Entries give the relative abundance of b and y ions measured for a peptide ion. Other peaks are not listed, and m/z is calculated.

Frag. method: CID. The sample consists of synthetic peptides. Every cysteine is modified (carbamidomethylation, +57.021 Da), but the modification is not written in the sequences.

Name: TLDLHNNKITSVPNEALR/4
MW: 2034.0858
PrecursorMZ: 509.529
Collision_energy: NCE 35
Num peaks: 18
215.1390 20 b2
288.2030 40 y2
350.1928 999 y6²⁺
359.2401 100 y3
446.2455 70 b12³⁺
478.5964 40 b13³⁺
488.2827 80 y4
516.6107 10 b14³⁺
550.3090 10 y10²⁺
559.6249 50 b15³⁺
583.3040 30 b16³⁺
602.3256 120 y5
607.6586 110 y16³⁺
619.3304 30 b11²⁺
668.8646 480 b12²⁺
699.3784 70 y6
774.4125 40 b14²⁺
838.9338 20 b15²⁺

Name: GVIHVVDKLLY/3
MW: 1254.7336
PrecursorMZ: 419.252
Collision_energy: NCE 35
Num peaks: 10
157.0972 50 b2
182.0812 20 y1
303.1921 30 b6²⁺
375.7234 10 y6²⁺
408.2493 10 y3
481.2951 10 b9²⁺
493.7871 10 y8²⁺
537.8372 50 b10²⁺
550.3292 999 y9²⁺
651.3712 50 y5

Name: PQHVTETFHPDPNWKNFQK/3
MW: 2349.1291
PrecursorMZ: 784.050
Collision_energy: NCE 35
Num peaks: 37
226.1186 37 b2
275.1714 24 y2
332.6925 12 y5²⁺
363.1775 73 b3
422.2398 24 y3
462.2459 110 b4
531.2800 366 y8²⁺
536.2827 61 y4
539.2593 97 b9²⁺
563.2936 24 b5
587.7856 37 b10²⁺
588.7935 49 y9²⁺
637.3198 402 y10²⁺
645.2991 560 b11²⁺
664.3777 61 y5
692.3362 110 b6
693.8255 24 b12²⁺
705.8493 85 y11²⁺
750.8469 85 b13²⁺
829.9073 110 y13²⁺
843.8866 97 b14²⁺
850.4570 37 y6
894.4286 73 y14²⁺
907.9341 24 b15²⁺
940.4523 85 b8
944.9525 670 y15²⁺
964.4999 37 y7
994.4867 560 y16²⁺
1038.4897 97 b17²⁺
1061.5527 634 y8
1063.0161 999 y17²⁺
1077.5112 158 b9
1102.5190 85 b18²⁺
1176.5796 12 y9
1273.6324 195 y10
1289.5909 73 b11
1410.6913 12 y11

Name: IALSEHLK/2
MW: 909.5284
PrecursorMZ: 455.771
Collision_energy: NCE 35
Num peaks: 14
147.1128 20 y1
185.1284 280 b2
260.1969 40 y2
298.2125 50 b3
363.7109 400 y6²⁺
385.2445 10 b4
397.2558 30 y3
399.2294 250 y7²⁺
526.2984 70 y4
613.3304 440 y5
651.3461 50 b6
726.4145 999 y6
764.4301 70 b7
797.4516 240 y7

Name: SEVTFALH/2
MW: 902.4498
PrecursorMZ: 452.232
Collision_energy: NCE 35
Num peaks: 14
156.0768 20 y1
217.0819 669 b2
269.1608 40 y2
316.1503 290 b3
340.1979 80 y3
344.1949 80 y6²⁺
408.7162 110 y7²⁺
417.1980 150 b4
487.2664 190 y4
564.2664 20 b5
588.3140 679 y5
635.3035 20 b6
687.3824 999 y6
748.3876 20 b7

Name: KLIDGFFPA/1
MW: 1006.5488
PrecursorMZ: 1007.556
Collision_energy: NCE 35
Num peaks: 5
355.2704 20 b3
470.2973 190 b4
674.3872 190 b6
821.4556 999 b7
918.5084 50 b8